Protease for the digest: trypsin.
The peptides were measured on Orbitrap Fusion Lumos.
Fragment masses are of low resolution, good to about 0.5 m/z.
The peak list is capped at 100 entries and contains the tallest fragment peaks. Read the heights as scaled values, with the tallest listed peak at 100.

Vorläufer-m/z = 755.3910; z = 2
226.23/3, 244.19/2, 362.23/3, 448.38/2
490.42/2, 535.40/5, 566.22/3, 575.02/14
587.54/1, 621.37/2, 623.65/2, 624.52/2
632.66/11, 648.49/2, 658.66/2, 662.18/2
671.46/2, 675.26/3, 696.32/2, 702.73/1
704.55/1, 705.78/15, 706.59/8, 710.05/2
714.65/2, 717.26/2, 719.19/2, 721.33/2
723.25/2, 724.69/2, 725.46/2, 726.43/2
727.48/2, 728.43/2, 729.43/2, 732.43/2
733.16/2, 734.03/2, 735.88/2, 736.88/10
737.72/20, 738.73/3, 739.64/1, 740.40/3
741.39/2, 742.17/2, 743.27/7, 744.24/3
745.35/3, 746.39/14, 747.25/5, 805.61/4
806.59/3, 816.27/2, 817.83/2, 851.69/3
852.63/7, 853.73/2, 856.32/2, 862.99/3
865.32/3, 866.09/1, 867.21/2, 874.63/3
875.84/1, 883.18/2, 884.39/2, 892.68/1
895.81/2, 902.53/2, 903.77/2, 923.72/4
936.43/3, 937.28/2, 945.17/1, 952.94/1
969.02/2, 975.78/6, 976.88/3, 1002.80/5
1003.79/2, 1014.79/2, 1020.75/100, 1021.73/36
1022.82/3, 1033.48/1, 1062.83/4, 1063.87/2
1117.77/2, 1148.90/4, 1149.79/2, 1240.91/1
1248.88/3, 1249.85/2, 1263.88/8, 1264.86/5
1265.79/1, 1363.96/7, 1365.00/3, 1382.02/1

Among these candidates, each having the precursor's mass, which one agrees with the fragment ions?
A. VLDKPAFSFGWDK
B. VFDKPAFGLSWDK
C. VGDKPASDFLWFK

Option B: VFDKPAFGLSWDK.

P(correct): 0.99
Peak annotations:
- b4+, 490.42
- y4+, 535.40
- y10++, 575.02
- y11++, 632.66
- y6+, 705.78
- y6+ isotope, 706.59
- prec-H2O++, 746.39
- b7+, 805.61
- y7+, 852.63
- y7+ isotope, 853.73
- y8+, 923.72
- b9+, 975.78
- b9+ isotope, 976.88
- y9-H2O+, 1002.80
- y9+, 1020.75
- y9+ isotope, 1021.73
- b10+, 1062.83
- b10+ isotope, 1063.87
- y10+, 1148.90
- y10+ isotope, 1149.79
- b11+, 1248.88
- b11+ isotope, 1249.85
- y11+, 1263.88
- y11+ isotope, 1264.86
- b12+, 1363.96
- b12+ isotope, 1365.00